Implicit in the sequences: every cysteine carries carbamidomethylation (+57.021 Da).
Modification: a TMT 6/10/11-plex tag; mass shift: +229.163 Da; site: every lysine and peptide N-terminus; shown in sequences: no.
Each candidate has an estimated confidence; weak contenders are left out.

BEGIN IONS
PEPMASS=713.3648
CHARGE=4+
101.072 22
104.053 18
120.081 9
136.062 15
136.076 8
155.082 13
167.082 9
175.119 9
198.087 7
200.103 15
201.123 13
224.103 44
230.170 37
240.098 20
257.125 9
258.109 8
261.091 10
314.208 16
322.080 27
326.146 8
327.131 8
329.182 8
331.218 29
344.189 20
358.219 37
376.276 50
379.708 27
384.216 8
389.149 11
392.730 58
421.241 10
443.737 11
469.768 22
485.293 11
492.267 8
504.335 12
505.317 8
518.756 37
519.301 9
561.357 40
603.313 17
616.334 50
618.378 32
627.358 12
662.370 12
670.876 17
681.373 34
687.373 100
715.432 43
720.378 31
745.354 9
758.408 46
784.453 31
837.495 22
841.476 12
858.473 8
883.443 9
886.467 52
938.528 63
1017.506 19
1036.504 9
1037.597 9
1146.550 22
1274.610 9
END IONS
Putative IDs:
  TPGMAAQMEQQSLLVPGS(+79.97)PGGQK: secure, 99%
Modifications: phosphorylation on S18
Elemental formula: C113[13C]8H203N30[15N]2O40PS2
Calculated mass: 2849.4222 Da
Precursor error: +2.8 ppm
Bond coverage: 16 of 22
Organism: Rattus norvegicus
Neutral mass: 2849.430 Da
Residues the ladder does not order: P2-G3, Q11-S12, L13-V15, P16-S18
Peak annotations: 101.072 [Imm-Q] | 104.053 [Imm-M] | 155.082 [internal PG] | 200.103 [internal AQ] | 201.123 [internal SL] | 230.170 [whole tag] | 240.098 [internal EQ-H2O] | 257.125 [internal QQ] | 258.109 [internal EQ] | 261.091 [internal ME] | 314.208 [internal SLL] | 322.080 [internal PGS(+79.97)] | 329.182 [internal QSL] | 331.218 [b1+] | 358.219 [y5++] | 376.276 [y1+] | 389.149 [internal QME] | 392.730 [y6-H3PO4++] | 421.241 [y7-H3PO4++] | 469.768 [y8-H3PO4++] | 485.293 [b3+] | 504.335 [y2+] | 518.756 [y8++] | 519.301 [y9-H3PO4++] | 561.357 [y3+] | 616.334 [b4+] | 618.378 [y4+] | 681.373 [y11++] | 687.373 [b5+] | 715.432 [y5+] | 758.408 [b6+] | 784.453 [y6-H3PO4+] | 841.476 [y7-H3PO4+] | 858.473 [a7+] | 886.467 [b7+] | 938.528 [y8-H3PO4+] | 1017.506 [b8+] | 1036.504 [y8+] | 1037.597 [y9-H3PO4+] | 1146.550 [b9+] | 1274.610 [b10+]

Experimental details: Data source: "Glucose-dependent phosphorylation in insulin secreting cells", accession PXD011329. The sample is from Rattus norvegicus. Recorded for this sample: strain: INS-1E; material: cell lysate; medium: Krebs-Ringer bicarbonate HEPES buffer; extract: TiO2 phosphopeptide-enriched; multiplexed conditions: high glucose 16.7 mM and low glucose 2.5 mM at 5, 30 and 60 min. Proteins were subjected to digestion with trypsin. The instrument was LTQ Orbitrap Elite.